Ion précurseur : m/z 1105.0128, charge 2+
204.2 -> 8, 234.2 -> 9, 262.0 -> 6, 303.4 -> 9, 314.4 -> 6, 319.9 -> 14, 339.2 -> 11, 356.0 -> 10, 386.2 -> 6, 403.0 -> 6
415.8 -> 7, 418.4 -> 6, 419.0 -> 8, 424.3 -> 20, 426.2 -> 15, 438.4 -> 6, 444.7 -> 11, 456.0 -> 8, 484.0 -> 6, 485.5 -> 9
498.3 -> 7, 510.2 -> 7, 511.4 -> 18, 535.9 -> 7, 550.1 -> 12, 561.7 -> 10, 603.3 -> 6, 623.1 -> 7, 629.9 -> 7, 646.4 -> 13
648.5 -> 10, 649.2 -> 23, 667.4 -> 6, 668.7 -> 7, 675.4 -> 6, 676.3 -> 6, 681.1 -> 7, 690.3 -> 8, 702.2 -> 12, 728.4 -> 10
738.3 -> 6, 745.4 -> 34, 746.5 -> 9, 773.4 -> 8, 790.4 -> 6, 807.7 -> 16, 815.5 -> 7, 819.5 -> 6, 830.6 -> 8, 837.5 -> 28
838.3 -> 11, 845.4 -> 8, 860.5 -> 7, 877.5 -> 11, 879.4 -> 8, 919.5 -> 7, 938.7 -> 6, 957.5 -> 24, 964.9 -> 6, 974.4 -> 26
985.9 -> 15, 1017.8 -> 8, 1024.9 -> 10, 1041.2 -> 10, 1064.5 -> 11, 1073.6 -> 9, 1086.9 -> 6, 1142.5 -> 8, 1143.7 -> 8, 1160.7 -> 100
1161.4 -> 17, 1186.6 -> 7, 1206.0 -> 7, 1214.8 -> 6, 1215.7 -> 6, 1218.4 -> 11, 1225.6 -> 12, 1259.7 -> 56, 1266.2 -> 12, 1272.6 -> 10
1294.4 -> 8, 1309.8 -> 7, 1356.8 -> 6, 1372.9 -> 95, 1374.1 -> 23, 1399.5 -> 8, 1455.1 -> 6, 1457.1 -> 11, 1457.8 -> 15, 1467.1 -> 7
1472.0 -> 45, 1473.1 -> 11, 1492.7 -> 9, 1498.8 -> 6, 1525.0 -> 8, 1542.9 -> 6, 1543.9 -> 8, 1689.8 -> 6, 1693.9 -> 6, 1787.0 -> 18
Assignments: {"b3": 424.3, "b6-H2O": 649.2, "b6": 667.4, "y7-NH3": 728.4, "b7": 738.3, "y7": 745.4, "y7+i": 746.5, "y16^2": 807.7, "b8-H2O": 819.5, "b8": 837.5, "y8": 860.5, "y9-NH3": 957.5, "y9": 974.4, "y10": 1073.6, "y11": 1160.7, "y12": 1259.7, "y13": 1372.9, "y14": 1472.0, "y14+i": 1473.1, "y15": 1542.9}
Candidate: FEM(+15.99)GDAAVLVSVNDGPNNTSR [secure]
Bonds covered: 11 of 20
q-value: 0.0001
Protein: YbjN domain-containing protein (DR_1245, Q9RUY5)
Residues: 51-71
Neutral mass: 2208.011 Da
Order not shown by the fragments: F1-M3, G4-D5, G15-R21

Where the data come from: Protease used: trypsin. Ion dissociation was performed by HCD. Fragment m/z values are accurate only to about 0.5.